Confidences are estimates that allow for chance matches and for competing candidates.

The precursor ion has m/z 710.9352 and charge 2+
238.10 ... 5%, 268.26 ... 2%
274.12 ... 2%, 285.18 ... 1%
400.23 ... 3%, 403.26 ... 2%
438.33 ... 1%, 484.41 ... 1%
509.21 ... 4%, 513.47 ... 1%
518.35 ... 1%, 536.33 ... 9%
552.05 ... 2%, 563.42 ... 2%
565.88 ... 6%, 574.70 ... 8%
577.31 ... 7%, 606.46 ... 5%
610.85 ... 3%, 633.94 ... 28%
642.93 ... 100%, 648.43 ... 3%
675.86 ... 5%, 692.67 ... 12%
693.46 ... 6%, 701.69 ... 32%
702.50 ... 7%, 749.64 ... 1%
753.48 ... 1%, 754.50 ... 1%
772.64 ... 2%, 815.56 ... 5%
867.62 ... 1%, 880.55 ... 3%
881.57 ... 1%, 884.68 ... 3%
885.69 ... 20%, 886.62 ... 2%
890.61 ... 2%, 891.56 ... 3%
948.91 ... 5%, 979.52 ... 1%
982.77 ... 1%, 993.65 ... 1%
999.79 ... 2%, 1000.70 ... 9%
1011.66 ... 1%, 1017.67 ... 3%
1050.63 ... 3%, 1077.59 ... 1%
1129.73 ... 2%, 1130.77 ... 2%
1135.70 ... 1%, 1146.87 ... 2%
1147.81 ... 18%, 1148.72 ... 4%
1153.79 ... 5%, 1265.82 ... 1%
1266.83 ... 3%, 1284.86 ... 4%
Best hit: K(+8)HFDLR(+10)PAGIIK(+8) 99%
Modified residues: a heavy SILAC label on K1, a heavy SILAC label on R6 and a heavy SILAC label on K12
Precursor mass error: -0.2 ppm
Backbone bonds with an ion: 7 of 11
Measured neutral mass: 1419.856 Da
Residues the ladder does not order: P7-I10, I11-K12
Matched peaks: 268.26 y2, 536.33 b4, 606.46 y6, 633.94 b11++ or y11-H2O++, 642.93 y11++, 701.69 precursor-H2O++, 772.64 y7, 815.56 b6, 884.68 a7, 885.69 y8, 886.62 y8 isotope, 1000.70 y9, 1130.77 y10-NH3, 1147.81 y10, 1148.72 y10 isotope, 1153.79 b10, 1284.86 y11

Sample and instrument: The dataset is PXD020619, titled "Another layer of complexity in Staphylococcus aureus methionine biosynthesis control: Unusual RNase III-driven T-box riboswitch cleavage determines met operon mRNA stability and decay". Organism of origin: Staphylococcus aureus subsp. aureus str. Newman. Conditions of this sample: strain: Newman; material: cells; medium: chemically defined medium without methionine; treatment: methionine addition after methionine deprivation; dose: 10 mM methionine. Protease: trypsin. Fragment tolerance: 0.5 m/z.